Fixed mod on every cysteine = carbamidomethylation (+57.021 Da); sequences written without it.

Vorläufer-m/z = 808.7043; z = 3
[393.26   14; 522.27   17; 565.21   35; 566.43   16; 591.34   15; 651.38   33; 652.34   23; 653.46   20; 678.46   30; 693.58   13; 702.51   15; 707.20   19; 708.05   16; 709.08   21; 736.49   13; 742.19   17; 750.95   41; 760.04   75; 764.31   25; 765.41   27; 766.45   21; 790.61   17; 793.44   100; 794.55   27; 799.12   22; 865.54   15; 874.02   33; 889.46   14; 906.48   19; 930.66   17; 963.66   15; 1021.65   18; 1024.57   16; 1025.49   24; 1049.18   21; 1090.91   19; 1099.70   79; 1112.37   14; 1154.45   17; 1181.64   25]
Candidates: {"ILTFDHVGNDMCDIDLNEFR": "strong, 90%"}
Mods: only the fixed ones; Mass error: +1.0 ppm; Cleavages seen: 8 of 19; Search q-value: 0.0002; Taxon: Trypanosoma brucei; Precursor neutral mass: 2423.091 Da
Labelled peaks: y_6 793.44, y_18++ 1099.70, b_13++ 760.04, b_13-H2O++ 750.95, y_4 565.21, b_15++ 874.02, y_5 678.46, y_6 isotope 794.55, y_9 1181.64, y_17++ 1049.18, y_7 906.48, y_8 1021.65, b_16++ 930.66, b_12++ 702.51, y_9++ 591.34, y_7-NH3 889.46, b_12-H2O++ 693.58

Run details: Species: Trypanosoma brucei brucei TREU927. Experimental condition: strain: TREU927; material: affinity-purified mitoribosomal small subunit assembly intermediate. The proteins had been digested by trypsin. Recorded on LTQ Orbitrap Elite. Fragment masses are of low resolution, good to about 0.5 m/z.